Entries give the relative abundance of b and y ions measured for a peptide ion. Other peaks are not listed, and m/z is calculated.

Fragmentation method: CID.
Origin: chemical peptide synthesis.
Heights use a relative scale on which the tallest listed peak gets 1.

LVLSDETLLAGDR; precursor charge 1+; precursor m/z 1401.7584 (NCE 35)
BEGIN PEAKS
{418.204, 0.010} y4
{528.303, 0.030} b5
{531.289, 0.030} y5
{644.373, 0.040} y6
{745.420, 0.260} y7
{758.393, 0.030} b7
{871.477, 0.070} b8
{874.463, 1.000} y8
{984.561, 0.030} b9
{989.490, 0.070} y9
{1055.598, 0.020} b10
{1076.522, 0.060} y10
{1189.606, 0.070} y11
{1227.647, 0.020} b12
{1288.674, 0.030} y12
END PEAKS

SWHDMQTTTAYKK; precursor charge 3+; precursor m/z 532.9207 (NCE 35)
BEGIN PEAKS
{274.119, 0.120} b2
{275.208, 0.030} y2
{305.682, 0.020} y5++
{329.126, 0.020} b5++
{356.205, 0.050} y6++
{393.155, 0.030} b6++
{406.729, 0.040} y7++
{411.178, 0.050} b3
{438.271, 0.070} y3
{443.679, 0.020} b7++
{470.759, 0.020} y8++
{494.203, 0.030} b8++
{509.308, 0.140} y4
{526.204, 0.030} b4
{580.245, 0.020} b10++
{593.792, 0.180} y10++
{610.356, 0.230} y5
{657.245, 0.020} b5
{662.322, 1.000} y11++
{711.404, 0.140} y6
{725.825, 0.020} b12++
{755.361, 0.020} y12++
{785.304, 0.050} b6
{812.451, 0.080} y7
{886.351, 0.030} b7
END PEAKS

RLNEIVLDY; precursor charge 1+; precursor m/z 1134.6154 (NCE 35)
BEGIN PEAKS
{513.278, 0.050} b4
{626.362, 0.010} b5
{725.430, 0.030} b6
{838.515, 0.070} b7
{953.541, 1.000} b8
END PEAKS